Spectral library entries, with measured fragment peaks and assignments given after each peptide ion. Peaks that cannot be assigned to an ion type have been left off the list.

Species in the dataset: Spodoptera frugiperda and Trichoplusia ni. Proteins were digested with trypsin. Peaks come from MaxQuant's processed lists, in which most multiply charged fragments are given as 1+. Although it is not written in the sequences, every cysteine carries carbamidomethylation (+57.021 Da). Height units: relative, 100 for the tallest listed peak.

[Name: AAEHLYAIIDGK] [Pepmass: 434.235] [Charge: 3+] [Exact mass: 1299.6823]
MZ = 129.103, ab = 52.8, id = y1-H2O
MZ = 130.087, ab = 12.2, id = y1-NH3
MZ = 136.076, ab = 28.1, id = imm Y
MZ = 147.112, ab = 15.8, id = y1
MZ = 204.135, ab = 100.0, id = y2
MZ = 249.097, ab = 10.9, id = internal EH-H2O
MZ = 251.150, ab = 10.7, id = internal HL
MZ = 267.111, ab = 31.2, id = internal EH
MZ = 301.151, ab = 8.1, id = y3-H2O
MZ = 319.161, ab = 88.0, id = y3
MZ = 338.146, ab = 15.6, id = internal AEH
MZ = 380.194, ab = 11.7, id = internal EHL
MZ = 409.188, ab = 12.8, id = b4
MZ = 432.245, ab = 66.1, id = y4
MZ = 494.277, ab = 10.0, id = a5
MZ = 515.291, ab = 9.4, id = y9++
MZ = 522.268, ab = 36.9, id = b5
MZ = 545.328, ab = 12.3, id = y5
MZ = 616.370, ab = 16.8, id = y6
MZ = 685.335, ab = 48.3, id = b6
MZ = 756.370, ab = 39.9, id = b7
MZ = 779.434, ab = 30.7, id = y7
END
P(correct): 0.99

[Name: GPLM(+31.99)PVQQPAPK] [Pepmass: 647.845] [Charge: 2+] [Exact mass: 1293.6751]
MZ = 127.087, ab = 9.9, id = a2
MZ = 129.103, ab = 5.3, id = y1-H2O
MZ = 130.087, ab = 4.2, id = y1-NH3
MZ = 147.112, ab = 5.9, id = y1
MZ = 155.082, ab = 25.8, id = b2
MZ = 244.166, ab = 21.8, id = y2
MZ = 250.155, ab = 6.8, id = b3-H2O
MZ = 268.164, ab = 6.4, id = b3
MZ = 412.255, ab = 17.6, id = y4
MZ = 431.196, ab = 25.1, id = b4
MZ = 864.492, ab = 100.0, id = y8
MZ = 1027.526, ab = 26.8, id = y9
MZ = 1140.611, ab = 19.5, id = y10
END
P(correct): 0.90

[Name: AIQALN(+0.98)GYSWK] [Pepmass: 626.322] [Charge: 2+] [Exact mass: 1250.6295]
MZ = 129.103, ab = 10.7, id = y1-H2O
MZ = 130.086, ab = 8.1, id = y1-NH3
MZ = 147.113, ab = 19.7, id = y1
MZ = 157.134, ab = 52.8, id = a2
MZ = 159.091, ab = 4.1, id = imm W
MZ = 172.108, ab = 6.0, id = internal QA-CO
MZ = 185.128, ab = 18.2, id = b2
MZ = 200.103, ab = 11.0, id = internal QA
MZ = 229.117, ab = 2.6, id = internal LN(+0.98)
MZ = 242.150, ab = 2.7, id = internal IQ
MZ = 296.161, ab = 2.6, id = b3-NH3
MZ = 300.157, ab = 17.5, id = internal ALN(+0.98)
MZ = 313.187, ab = 35.6, id = b3
MZ = 333.191, ab = 16.3, id = y2
MZ = 384.224, ab = 15.8, id = b4
MZ = 420.224, ab = 16.8, id = y3
MZ = 583.291, ab = 6.4, id = y4
MZ = 640.310, ab = 31.9, id = y5
MZ = 755.337, ab = 100.0, id = y6
MZ = 850.403, ab = 4.1, id = y7-H2O
MZ = 868.421, ab = 51.0, id = y7
MZ = 939.457, ab = 66.4, id = y8
MZ = 1049.507, ab = 51.2, id = y9-H2O
MZ = 1050.495, ab = 31.9, id = y9-NH3
MZ = 1067.509, ab = 9.1, id = y9
END
P(correct): 0.99